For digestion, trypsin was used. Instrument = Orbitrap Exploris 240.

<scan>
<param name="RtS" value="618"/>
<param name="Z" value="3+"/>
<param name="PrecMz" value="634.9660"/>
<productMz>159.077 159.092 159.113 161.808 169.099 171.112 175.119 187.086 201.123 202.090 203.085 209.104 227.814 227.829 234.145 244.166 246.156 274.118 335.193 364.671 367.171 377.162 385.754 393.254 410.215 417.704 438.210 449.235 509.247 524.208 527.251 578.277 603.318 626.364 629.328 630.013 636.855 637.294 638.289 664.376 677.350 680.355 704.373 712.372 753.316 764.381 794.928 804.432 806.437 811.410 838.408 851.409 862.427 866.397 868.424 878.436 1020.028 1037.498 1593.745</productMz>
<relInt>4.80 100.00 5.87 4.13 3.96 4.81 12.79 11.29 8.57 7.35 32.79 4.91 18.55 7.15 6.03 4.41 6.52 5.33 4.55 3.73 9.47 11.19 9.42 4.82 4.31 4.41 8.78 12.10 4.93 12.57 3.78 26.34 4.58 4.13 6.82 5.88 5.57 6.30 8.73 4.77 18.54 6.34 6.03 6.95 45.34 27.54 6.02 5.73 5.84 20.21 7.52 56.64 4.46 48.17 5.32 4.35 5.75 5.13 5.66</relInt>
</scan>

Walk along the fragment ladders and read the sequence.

Precursor neutral mass is 1901.876 Da (m/z 634.9660, charge state 3+).

y series, read from the C-terminus, starting from water plus a proton (19.018):
y2 234.145: +215.127 = a gap consistent with K + S
y3 335.193: +101.048 = T
y4 449.235: +114.042 = N
y5 578.277: +129.042 = E
y6 677.350: +99.073 = V
y7 764.381: +87.031 = S
y8 851.409: +87.028 = S
y9 1037.498: +186.089 = W
How far from the last y ion to MH+? 865.39 = a gap, left open

Start at 1.007 (a proton) and follow the b series from the N-terminus:
b(n) 367.171: +366.164 = a gap, left open
b(n) 438.210: +71.039 = A
b(n) 509.247: +71.037 = A
b(n) 638.289: +129.042 = E
b(n) 753.316: +115.027 = D
b(n) 866.397: +113.081 = L/I

Partial sequence: [366.164 Da]AAEDLWSSVENT[215.127 Da]. I and L are not distinguished.

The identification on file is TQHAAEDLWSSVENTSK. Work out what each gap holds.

TQH accounts for the 366.164 gap (calc. 366.165).
SK accounts for the 215.127 gap (calc. 215.127).
Calculated mass 1901.876 Da; observed 1901.876 Da.

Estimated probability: 99%
Identified fragments: y3-H2O(2+) at 159.092 | y8 at 851.409 | b8 at 866.397 | b7 at 753.316 | y7 at 764.381 | y5 at 578.277 | y6 at 677.350 | y4 at 449.235 | b7(2+) at 377.162 | b3 at 367.171 | b4 at 438.210 | b6 at 638.289 | a8 at 838.408 | y2 at 234.145 | internal-WS at 274.118 | y9 at 1037.498 | b5 at 509.247 | internal-HA at 209.104 | y3 at 335.193 | a4 at 410.215